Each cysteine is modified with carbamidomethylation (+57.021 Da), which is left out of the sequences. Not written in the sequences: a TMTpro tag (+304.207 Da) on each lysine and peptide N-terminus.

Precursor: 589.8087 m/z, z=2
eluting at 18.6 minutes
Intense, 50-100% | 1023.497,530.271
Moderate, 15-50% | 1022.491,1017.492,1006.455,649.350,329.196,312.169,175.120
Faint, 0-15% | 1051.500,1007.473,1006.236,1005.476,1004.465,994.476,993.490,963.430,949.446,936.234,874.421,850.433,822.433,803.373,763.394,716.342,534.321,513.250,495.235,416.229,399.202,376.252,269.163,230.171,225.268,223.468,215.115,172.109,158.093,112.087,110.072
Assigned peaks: {"175.120": "y1", "329.196": "y3", "416.229": "y4", "530.271": "y5", "716.342": "y7", "803.373": "y8", "376.252": "b1", "534.321": "b3", "649.350": "b4", "763.394": "b5", "850.433": "b6", "158.093": "y1-NH3", "215.115": "y2-NH3", "312.169": "y3-NH3", "399.202": "y4-NH3", "513.250": "y5-NH3", "822.433": "a6", "112.087": "imm. R-NH3"}
ID: ASADNSPGR
Match confidence: almost certain
PTMs: only the fixed ones
Chemical formula: C41[13C]7H80N14[15N]2O18
Monoisotopic mass: 1177.6012 Da
Precursor error: +1.4 ppm
Share of listed intensity explained: 47%
Bonds covered: 7 of 8
Protein's organism: Mus musculus
Measured neutral mass: 1177.603 Da

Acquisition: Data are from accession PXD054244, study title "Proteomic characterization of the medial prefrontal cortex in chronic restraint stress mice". Taxon: Mus musculus. Recorded for this sample: material: medial prefrontal cortex. Protease for the digest: trypsin. The peptides were measured on Orbitrap Fusion Lumos.